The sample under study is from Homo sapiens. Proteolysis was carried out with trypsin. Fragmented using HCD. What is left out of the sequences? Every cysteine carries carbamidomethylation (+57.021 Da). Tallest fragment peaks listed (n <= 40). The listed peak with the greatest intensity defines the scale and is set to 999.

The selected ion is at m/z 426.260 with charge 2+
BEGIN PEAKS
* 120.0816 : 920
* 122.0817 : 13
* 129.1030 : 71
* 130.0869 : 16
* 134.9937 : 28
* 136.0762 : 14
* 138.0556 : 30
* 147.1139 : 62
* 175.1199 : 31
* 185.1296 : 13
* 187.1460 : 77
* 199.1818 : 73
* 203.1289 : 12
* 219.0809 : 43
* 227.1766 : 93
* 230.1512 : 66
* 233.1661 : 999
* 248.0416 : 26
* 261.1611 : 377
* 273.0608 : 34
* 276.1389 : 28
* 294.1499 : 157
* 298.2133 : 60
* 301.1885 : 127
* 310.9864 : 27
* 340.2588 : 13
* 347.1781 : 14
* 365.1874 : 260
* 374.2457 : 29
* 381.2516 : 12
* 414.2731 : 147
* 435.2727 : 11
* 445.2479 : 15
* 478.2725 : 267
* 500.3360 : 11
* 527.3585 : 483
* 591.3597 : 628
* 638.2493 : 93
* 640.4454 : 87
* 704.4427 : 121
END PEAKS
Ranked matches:
1. FLLLAM[+15.9949]K (confidence 99%)
Formula: C41H70N8O9S
Bond coverage: 6 of 6
Protein match: tRNA (32-2'-O)-methyltransferase regulator THADA (THADA, Q6YHU6)
Residues: 1591-1597
Taxon: Homo sapiens
Order not shown by the fragments: none
Fragment ions: 233.1661 = a2, 120.0816 = F immonium, 591.3597 = y5, 527.3585 = y5-CH4SO, 261.1611 = b2, 478.2725 = y4, 365.1874 = y3, 294.1499 = y2, 414.2731 = y4-CH4SO, 301.1885 = y3-CH4SO, 704.4427 = y6, 227.1766 = internal LL, 640.4454 = y6-CH4SO, 199.1818 = internal LL-CO, 129.1030 = y1-H2O, 230.1512 = y2-CH4SO, 147.1139 = y1, 298.2133 = internal LLA, 219.0809 = internal AM[+15.9949], 374.2457 = b3, 276.1389 = y2-H2O, 130.0869 = y1-NH3, 445.2479 = internal LLAM[+15.9949], 347.1781 = y3-H2O, 185.1296 = internal LA, 340.2588 = internal LLL